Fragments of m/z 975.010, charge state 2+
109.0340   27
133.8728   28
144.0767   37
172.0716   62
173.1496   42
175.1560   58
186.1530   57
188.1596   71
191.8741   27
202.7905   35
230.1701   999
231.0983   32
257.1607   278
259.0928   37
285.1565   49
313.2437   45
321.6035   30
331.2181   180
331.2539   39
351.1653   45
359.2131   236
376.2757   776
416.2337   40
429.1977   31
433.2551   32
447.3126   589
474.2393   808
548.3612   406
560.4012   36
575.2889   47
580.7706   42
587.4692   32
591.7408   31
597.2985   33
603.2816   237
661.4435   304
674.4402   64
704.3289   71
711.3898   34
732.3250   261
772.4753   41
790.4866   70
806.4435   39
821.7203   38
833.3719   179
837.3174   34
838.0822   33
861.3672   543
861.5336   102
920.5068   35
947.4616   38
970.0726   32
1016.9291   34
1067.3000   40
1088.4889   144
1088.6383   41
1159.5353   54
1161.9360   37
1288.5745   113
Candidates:
1. [+229.1629]-EDEEEINAELTAK[+229.1629] (almost certain)
PTMs: a TMT 6/10/11-plex tag on the N-terminus and a TMT 6/10/11-plex tag on K13
Elemental formula: C77[13C]8H139N17[15N]2O32
Calculated mass: 1948.0043 Da
Share of listed intensity explained: 77%
Bonds covered: 11 of 12
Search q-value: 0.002
Termini: one end was not made by the enzyme
Stretches of unproven order: I6-N7
Peak labels: 230.1701 [tag ion], 231.0983 [internal EE-28], 259.0928 [internal EE], 331.2181 [a1], 359.2131 [b1], 376.2757 [y1], 447.3126 [y2], 474.2393 [b2], 548.3612 [y3], 575.2889 [a3], 603.2816 [b3], 661.4435 [y4], 704.3289 [a4], 732.3250 [b4], 772.4753 [y5-18], 790.4866 [y5], 833.3719 [a5], 861.3672 [b5], 1088.4889 [b7], 1159.5353 [b8], 1288.5745 [b9]

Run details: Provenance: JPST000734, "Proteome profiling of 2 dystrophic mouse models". Taxonomy: Mus musculus. Recorded for this sample: strain: C57BL/6 background; material: tibialis anterior muscle; health: mixed: healthy and Duchenne muscular dystrophy models; time: 16 weeks of age; multiplexed genotypes: wild type, mdx, mdx52 (3 mice each); fraction: IEF fraction 06. Peptides were generated by digestion with trypsin. Acquisition: HCD on Q Exactive.